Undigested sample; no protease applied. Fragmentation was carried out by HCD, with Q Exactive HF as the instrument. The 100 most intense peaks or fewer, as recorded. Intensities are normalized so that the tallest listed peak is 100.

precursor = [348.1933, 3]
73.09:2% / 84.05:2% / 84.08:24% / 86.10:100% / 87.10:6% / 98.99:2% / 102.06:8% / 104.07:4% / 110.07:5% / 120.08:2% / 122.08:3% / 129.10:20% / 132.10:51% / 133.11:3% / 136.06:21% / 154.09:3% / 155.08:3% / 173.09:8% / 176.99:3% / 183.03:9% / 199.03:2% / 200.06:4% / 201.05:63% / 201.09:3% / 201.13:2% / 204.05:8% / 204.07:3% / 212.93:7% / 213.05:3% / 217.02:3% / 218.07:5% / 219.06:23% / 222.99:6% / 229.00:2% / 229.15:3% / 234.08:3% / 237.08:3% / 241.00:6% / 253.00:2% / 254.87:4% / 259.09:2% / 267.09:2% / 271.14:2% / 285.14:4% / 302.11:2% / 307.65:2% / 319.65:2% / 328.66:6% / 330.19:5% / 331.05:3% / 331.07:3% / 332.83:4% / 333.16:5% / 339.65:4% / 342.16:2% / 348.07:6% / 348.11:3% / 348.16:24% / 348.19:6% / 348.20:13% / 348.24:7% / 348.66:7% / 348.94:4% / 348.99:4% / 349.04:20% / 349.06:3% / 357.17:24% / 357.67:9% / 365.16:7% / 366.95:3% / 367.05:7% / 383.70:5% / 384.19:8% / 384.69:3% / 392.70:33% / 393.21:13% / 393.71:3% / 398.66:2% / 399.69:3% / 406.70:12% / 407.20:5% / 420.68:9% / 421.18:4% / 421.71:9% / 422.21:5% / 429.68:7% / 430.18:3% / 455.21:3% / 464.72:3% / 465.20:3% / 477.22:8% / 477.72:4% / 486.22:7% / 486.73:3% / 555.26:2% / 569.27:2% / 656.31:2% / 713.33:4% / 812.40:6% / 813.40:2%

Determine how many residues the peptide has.
A total of 10 residues.

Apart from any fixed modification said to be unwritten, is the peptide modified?
No, nothing to report.

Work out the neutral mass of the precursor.
Using (m/z − 1.00728) × 3, the mass is 1041.558 Da.

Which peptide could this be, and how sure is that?
KESSHSGVVL
Probability: 0.99
Close rivals: none close

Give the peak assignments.
132.10 y1, 173.09 b3(2+), 569.27 b5, 285.14 b5(2+), 656.31 b6, 328.66 b6(2+), 713.33 b7, 357.17 b7(2+), 812.40 b8, 406.70 b8(2+), 319.65 b6-H2O(2+), 348.19 precursor(3+), 84.05 immonium E-H2O, 84.08 immonium K-NH3, 86.10 immonium L/I, 102.06 immonium E, 110.07 immonium H, 87.10 immonium L/I M+1, 133.11 y1 M+1, 357.67 b7(2+) M+1, 407.20 b8(2+) M+1, 813.40 b8 M+1

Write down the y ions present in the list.
y1.

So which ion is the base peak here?
The peak at m/z 86.10 is the ion immonium L/I, which here means the immonium ion of leucine or isoleucine.

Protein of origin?
Eukaryotic translation initiation factor 4E transporter (EIF4ENIF1, Q9NRA8), residues 424 to 433.